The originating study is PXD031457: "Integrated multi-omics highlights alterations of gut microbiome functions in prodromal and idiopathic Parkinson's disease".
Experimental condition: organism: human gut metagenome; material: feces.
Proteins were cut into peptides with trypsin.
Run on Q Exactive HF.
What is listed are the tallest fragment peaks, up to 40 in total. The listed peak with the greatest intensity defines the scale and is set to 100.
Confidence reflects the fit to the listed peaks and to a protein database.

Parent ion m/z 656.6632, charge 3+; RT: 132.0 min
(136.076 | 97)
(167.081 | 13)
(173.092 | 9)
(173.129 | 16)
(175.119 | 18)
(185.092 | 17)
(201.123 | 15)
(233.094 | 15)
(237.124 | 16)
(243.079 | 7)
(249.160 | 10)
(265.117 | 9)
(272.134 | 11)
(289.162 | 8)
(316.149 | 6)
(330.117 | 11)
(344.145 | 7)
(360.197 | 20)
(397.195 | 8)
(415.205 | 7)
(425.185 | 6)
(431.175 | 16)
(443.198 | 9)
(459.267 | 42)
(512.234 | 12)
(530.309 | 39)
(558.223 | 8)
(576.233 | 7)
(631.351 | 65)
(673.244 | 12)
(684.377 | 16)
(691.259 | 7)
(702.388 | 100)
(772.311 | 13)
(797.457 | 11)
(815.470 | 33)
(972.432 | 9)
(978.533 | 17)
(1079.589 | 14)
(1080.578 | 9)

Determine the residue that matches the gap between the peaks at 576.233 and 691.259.
The two peaks differ by 115.026; this matches aspartate (D), residue mass 115.027.

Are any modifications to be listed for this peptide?
No, nothing to report.

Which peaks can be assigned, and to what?
175.119 y1 +R, 289.162 y2 +N, 360.197 y3 +A, 459.267 y4 +V, 530.309 y5 +A, 631.351 y6 +T, 702.388 y7 +A, 815.470 y8 +I, 978.533 y9 +Y, 1079.589 y10 +T, 576.233 b5, 691.259 b6 +D, 272.134 y2-NH3, 684.377 y7-H2O, 797.457 y8-H2O, 243.079 b2-H2O, 443.198 b4-H2O, 558.223 b5-H2O, 673.244 b6-H2O, 772.311 b7-H2O, 972.432 b9-H2O, 233.094 a2, 173.092 internal AT, 173.129 internal SL-CO, 201.123 internal SL, 237.124 internal TY-CO, 265.117 internal TY, 316.149 internal SLD, 344.145 internal LDD, 431.175 internal SLDD, 136.076 Y immonium

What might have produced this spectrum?
EMSLDDVVTYIATAVANR
Match probability: 99%

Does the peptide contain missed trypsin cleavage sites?
None.

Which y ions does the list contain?
y1, y2, y3, y4, y5, y6, y7, y8, y9 and y10.

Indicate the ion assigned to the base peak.
The identity of the m/z 702.388 peak is y7: the last 7 residues (ATAVANR), charge 1+.